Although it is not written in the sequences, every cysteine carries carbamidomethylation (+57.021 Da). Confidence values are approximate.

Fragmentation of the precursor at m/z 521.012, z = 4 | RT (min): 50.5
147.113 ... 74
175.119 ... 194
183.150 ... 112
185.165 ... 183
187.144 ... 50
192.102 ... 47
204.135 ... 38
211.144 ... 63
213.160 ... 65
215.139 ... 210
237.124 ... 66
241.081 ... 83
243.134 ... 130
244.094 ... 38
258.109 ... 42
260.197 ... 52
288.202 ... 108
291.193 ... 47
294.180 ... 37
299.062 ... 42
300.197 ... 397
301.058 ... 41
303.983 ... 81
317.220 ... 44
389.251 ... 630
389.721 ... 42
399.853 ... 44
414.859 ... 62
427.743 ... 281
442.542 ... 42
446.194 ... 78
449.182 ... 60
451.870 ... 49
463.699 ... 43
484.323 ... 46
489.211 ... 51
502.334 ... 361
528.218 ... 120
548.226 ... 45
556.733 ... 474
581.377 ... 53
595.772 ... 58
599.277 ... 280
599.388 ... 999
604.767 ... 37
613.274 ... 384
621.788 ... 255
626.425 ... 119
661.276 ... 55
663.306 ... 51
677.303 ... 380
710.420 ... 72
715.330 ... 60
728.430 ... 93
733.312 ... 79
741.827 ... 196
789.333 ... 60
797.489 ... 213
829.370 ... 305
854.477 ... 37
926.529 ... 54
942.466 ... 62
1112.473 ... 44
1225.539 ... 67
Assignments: y1 (175.119), y2 (288.202), y3 (389.251), y4 (502.334), y5 (599.388), y5^2 (300.197), y6 (728.430), b5 (661.276), b6 (789.333), b7^2 (463.699), b8^2 (528.218), b9^2 (556.733), b10 (1225.539), b10^2 (613.274), b11^2 (677.303), b11^3 (451.870), b12^2 (741.827), y4-H2O (484.323), y5-H2O (581.377), y5-H2O^2 (291.193), y6-H2O (710.420), b10-NH3^2 (604.767), b12-NH3^2 (733.312), a2 (237.124), PL-CO internal (183.150), LT-CO internal (187.144), PL internal (211.144), LT internal (215.139), QE internal (258.109)
Putative IDs:
#1 YTCHVQHEGLQEPLTLR | 0.99
PTMs: only the fixed ones | Elemental formula: C90H141N27O28S | Calculated monoisotopic mass: 2080.0160 Da | Matched intensity: 63% | Bond coverage: 12 of 16 | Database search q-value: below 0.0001 | Measured neutral mass: 2080.019 Da
Further peaks fit a co-eluting peptide: LEGNPVILGK [z=2] - y1 (147.113), y2 (204.135), b2 (243.134), y3 (317.220), y6 (626.425), y8 (797.489), y9 (926.529)

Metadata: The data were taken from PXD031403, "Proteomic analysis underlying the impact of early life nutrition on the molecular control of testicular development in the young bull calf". The sample was sourced from Bos taurus. Enzyme used for proteolysis: trypsin. Fragmentation: HCD; instrument: Q Exactive.